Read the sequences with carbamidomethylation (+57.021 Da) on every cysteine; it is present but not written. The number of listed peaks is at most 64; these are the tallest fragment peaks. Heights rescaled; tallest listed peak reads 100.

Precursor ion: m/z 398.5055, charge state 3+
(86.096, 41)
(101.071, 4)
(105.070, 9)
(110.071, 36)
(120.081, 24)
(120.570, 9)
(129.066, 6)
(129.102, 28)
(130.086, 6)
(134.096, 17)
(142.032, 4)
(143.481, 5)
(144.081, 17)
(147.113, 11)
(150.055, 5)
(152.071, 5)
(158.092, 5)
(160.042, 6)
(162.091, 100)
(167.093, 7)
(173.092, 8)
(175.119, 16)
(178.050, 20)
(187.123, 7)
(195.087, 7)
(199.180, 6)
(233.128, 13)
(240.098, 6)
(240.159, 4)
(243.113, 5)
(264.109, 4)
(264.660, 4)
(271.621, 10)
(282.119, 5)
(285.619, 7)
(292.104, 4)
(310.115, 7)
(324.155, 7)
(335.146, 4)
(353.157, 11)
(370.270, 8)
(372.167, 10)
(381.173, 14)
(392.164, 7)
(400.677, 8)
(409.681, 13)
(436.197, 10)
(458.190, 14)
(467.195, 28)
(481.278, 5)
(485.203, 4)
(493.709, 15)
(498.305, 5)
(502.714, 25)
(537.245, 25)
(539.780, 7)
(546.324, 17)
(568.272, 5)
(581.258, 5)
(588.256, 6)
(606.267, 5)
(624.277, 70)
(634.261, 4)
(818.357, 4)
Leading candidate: (ac)-FADGHSTCTR [85%]
Modifications: acetylation on the N-terminus | Calculated mass: 1192.4931 Da | Intensity explained: 59% | Backbone bonds with an ion: 8 of 9 | From protein: Mitotic chromosome and X-chromosome-associated protein mix-1 (mix-1, Q09591) | Species: Caenorhabditis elegans | Precursor neutral mass: 1192.495 Da
Annotated peaks: {"Imm-H": 110.071, "Imm-F": 120.081, "y1-NH3": 158.092, "a1": 162.091, "int GH-CO": 167.093, "y1": 175.119, "int GH": 195.087, "a2": 233.128, "b2-H2O": 243.113, "int GHS-H2O": 264.109, "int GHS": 282.119, "b5++": 285.619, "int DGH": 310.115, "y6-H2O++": 372.167, "y6++": 381.173, "y7-H2O++": 400.677, "y7++": 409.681, "y3": 436.197, "y8-H2O++": 458.190, "y8++": 467.195, "y9-H2O++": 493.709, "y9++": 502.714, "y4": 537.245, "y5-H2O": 606.267, "y5": 624.277, "y7": 818.357}

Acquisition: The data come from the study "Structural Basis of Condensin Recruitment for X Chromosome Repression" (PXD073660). The sample was sourced from Caenorhabditis elegans. Sample conditions: treatment: BS3 cross-linking; dose: 0.5 mM BS3; extract: in-gel trypsin digest of cross-linked bands. Enzyme: trypsin. Instrument = Orbitrap Ascend.